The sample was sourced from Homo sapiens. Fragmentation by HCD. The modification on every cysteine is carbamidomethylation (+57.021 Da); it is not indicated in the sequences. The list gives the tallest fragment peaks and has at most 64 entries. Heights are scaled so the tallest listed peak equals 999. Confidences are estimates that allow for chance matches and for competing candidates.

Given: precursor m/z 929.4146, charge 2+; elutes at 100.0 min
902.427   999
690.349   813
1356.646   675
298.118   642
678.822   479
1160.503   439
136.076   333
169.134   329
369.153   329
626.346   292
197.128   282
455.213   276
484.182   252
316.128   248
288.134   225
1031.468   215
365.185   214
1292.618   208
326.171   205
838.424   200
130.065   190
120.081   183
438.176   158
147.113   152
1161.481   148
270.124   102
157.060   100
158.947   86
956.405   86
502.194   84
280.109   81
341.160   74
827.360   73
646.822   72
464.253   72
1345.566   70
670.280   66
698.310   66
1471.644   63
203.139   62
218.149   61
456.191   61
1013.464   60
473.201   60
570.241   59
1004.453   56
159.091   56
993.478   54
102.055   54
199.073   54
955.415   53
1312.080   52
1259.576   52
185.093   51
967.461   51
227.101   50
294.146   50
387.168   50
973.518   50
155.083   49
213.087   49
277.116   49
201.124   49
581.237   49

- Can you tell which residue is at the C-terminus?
  The residue is lysine (K).

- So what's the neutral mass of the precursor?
  Result 1856.815 Da; calc: (m/z − 1.00728) × 2.

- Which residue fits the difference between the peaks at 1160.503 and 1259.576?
  Gap: 99.073 | Match: valine (V) | Residue mass: 99.068

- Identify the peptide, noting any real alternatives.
  EWADPVEEPDPEVM(ox)AK (prob. 99%)

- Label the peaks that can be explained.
  147.113 is y1, 218.149 is y2, 365.185 is y3, 464.253 is y4, 690.349 is y6, 902.427 is y8, 1031.468 is y9, 1160.503 is y10, 1259.576 is y11, 1356.646 is y12, 678.822 is y12 2+, 1471.644 is y13, 316.128 is b2, 387.168 is b3, 502.194 is b4, 698.310 is b6, 827.360 is b7, 956.405 is b8, 201.124 is y2-NH3, 626.346 is y6-CH4SO, 838.424 is y8-CH4SO, 1013.464 is y9-H2O, 646.822 is y12-CH4SO 2+, 298.118 is b2-H2O, 369.153 is b3-H2O, 484.182 is b4-H2O, 581.237 is b5-H2O, 102.055 is a1, 288.134 is a2, 169.134 is internal PV-CO, 185.093 is internal DP-CO, 197.128 is internal PV, 213.087 is internal DP, 227.101 is internal EP, 326.171 is internal PVE, 455.213 is internal PVEE, 159.091 is imm(W)

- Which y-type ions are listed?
  y1, y2, y3, y4, y6, y8, y9, y10, y11, y12 and y13.

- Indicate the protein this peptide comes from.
  Heterogeneous nuclear ribonucleoprotein R (HNRNPR, O43390), residues 324 to 339.

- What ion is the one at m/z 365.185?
  The ion observed at m/z 365.185 is y3. It represents the last 3 residues (MAK), charge 1+.

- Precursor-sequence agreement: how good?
  Computed m/z 929.4142, giving +0.4 ppm error.